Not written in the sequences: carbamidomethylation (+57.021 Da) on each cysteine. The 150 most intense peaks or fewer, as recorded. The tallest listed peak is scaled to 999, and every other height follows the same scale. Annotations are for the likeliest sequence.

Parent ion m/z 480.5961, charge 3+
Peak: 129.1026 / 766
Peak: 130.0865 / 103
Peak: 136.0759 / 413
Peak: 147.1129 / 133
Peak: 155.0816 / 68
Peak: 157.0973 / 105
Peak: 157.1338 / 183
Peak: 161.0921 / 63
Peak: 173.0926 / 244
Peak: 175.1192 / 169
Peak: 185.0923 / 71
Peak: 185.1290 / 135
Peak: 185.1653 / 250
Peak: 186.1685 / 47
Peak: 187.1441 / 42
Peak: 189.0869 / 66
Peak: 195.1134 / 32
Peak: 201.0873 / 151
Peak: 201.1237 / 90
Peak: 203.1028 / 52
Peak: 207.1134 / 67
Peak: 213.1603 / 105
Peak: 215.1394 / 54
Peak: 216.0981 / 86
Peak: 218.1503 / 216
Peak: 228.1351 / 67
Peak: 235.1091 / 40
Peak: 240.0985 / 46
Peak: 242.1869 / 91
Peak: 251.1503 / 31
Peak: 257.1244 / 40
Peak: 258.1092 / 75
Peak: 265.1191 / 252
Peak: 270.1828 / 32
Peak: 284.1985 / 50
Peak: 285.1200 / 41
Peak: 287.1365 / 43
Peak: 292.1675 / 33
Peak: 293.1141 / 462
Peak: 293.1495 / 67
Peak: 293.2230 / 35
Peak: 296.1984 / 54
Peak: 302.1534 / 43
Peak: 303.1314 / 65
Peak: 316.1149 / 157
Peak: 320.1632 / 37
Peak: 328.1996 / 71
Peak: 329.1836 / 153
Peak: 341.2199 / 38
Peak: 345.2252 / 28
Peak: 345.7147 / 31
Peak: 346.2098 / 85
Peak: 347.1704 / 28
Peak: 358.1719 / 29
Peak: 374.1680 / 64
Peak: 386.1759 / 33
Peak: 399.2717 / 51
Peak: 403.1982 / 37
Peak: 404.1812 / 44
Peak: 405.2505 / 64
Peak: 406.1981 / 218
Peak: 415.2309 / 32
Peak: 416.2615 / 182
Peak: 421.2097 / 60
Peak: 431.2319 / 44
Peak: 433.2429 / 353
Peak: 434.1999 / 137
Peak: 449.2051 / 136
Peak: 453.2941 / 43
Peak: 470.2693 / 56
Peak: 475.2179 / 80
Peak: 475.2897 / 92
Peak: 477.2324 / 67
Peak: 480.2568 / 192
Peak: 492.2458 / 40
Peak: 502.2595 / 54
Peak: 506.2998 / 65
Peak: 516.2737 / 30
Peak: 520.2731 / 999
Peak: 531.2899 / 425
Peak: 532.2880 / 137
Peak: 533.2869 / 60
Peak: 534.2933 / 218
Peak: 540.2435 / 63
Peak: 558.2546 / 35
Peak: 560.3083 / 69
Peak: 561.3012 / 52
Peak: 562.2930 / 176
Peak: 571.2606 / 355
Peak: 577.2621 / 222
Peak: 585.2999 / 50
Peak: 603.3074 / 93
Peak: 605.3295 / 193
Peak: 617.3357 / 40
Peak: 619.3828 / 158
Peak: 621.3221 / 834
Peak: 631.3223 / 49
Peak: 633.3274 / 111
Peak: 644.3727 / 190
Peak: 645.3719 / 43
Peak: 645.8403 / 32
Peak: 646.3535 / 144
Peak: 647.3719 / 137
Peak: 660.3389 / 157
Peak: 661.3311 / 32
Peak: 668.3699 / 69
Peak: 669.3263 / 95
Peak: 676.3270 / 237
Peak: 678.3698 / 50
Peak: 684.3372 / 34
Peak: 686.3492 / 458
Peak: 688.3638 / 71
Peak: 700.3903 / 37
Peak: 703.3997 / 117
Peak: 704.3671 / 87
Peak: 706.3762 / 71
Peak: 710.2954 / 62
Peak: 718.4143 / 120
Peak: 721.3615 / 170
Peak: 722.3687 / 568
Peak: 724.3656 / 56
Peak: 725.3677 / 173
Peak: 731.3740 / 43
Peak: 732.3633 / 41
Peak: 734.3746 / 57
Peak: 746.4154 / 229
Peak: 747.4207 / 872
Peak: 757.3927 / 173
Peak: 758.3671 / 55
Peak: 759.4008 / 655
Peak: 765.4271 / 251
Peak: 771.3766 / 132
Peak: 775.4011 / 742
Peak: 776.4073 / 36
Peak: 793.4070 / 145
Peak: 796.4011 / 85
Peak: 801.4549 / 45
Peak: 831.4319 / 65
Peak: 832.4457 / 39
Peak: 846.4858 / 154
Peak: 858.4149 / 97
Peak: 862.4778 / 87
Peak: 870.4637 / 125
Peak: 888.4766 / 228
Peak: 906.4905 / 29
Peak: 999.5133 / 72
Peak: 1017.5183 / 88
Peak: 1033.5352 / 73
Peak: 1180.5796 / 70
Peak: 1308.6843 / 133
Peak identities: [(147.1129, "y1"), (218.1503, "y2"), (346.2098, "y3"), (433.2429, "y4"), (520.2731, "y5"), (621.3221, "y6"), (722.3687, "y7"), (793.4070, "y8"), (906.4905, "y9"), (242.1869, "b2"), (405.2505, "b3"), (534.2933, "b4"), (647.3719, "b5"), (718.4143, "b6"), (129.1026, "y1-H2O"), (130.0865, "y1-NH3"), (201.1237, "y2-NH3"), (328.1996, "y3-H2O"), (329.1836, "y3-NH3"), (415.2309, "y4-H2O"), (502.2595, "y5-H2O"), (603.3074, "y6-H2O"), (775.4011, "y8-H2O"), (888.4766, "y9-H2O"), (1017.5183, "y10-H2O"), (1180.5796, "y11-H2O"), (1308.6843, "y12-H2O"), (801.4549, "b7-H2O"), (506.2998, "a4"), (619.3828, "a5"), (285.1200, "internal SSQ-H2O"), (287.1365, "internal SQA"), (303.1314, "internal SSQ"), (374.1680, "internal SSQA"), (403.1982, "internal KYE-H2O"), (404.1812, "internal TSSQ"), (406.1981, "internal YEL"), (421.2097, "internal KYE"), (477.2324, "internal YELA"), (136.0759, "Imm-Y"), (776.4073, "y8-H2O 13C")]
Suggested sequence: IKYELATTSSQAK
Confidence: 0.99
Not ruled out: none
Modifications: none; Molecular formula: C63H106N16O22; Matched intensity: 39%; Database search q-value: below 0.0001; Order not fixed by the main ion series: I1-K2

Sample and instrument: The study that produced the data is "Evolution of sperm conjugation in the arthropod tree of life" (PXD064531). Conditions of this sample: organism: Cuerna striata; material: spermatostyles (pooled from several males); extract: SDS-PAGE gel slice, in-gel tryptic digest; fraction: gel slice 2. The sample was digested using trypsin. Data were collected on Orbitrap Fusion Lumos.